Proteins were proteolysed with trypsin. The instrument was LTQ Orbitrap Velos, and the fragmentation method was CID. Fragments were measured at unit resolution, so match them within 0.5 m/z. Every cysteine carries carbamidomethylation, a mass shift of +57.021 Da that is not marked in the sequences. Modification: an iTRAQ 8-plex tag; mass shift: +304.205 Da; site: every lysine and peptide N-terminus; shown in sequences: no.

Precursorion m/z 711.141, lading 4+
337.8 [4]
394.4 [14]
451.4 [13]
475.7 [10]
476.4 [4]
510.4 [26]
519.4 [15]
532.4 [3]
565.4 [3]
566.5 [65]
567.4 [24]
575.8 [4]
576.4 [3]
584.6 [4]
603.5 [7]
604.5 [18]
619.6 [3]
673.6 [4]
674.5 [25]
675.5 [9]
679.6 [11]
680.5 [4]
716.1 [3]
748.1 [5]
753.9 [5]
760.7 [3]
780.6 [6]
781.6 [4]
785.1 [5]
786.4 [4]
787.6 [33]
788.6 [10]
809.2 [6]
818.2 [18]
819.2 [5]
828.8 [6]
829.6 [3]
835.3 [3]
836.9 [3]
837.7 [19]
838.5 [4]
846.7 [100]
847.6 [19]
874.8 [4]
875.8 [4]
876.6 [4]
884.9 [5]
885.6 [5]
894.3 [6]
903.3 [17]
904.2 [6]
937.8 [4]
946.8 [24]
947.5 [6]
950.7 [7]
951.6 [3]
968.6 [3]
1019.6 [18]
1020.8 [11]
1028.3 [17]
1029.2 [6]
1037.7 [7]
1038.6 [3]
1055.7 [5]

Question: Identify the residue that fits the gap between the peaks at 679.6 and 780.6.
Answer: A gap of 101.0 fits threonine (T), residue mass 101.0.

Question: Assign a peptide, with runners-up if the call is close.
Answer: NLAALYSIGDTYTVFQTLDK 99%

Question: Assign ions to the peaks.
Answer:
| m/z | ion |
|---|---|
| 451.4 | y1 |
| 566.5 | y2 |
| 679.6 | y3 |
| 780.6 | y4 |
| 1055.7 | y6 |
| 818.2 | y11^2 |
| 846.7 | y12^2 |
| 903.3 | y13^2 |
| 946.8 | y14^2 |
| 1028.3 | y15^2 |
| 532.4 | b2 |
| 603.5 | b3 |
| 674.5 | b4 |
| 787.6 | b5 |
| 394.4 | b5^2 |
| 950.7 | b6 |
| 604.5 | b9^2 |
| 837.7 | y12-H2O^2 |
| 519.4 | b7^2 or y6-H2O^2 |
| 567.4 | y2 isotope |
| 675.5 | b4 isotope |
| 680.5 | y3 isotope |
| 781.6 | y4 isotope |
| 788.6 | b5 isotope |
| 951.6 | b6 isotope |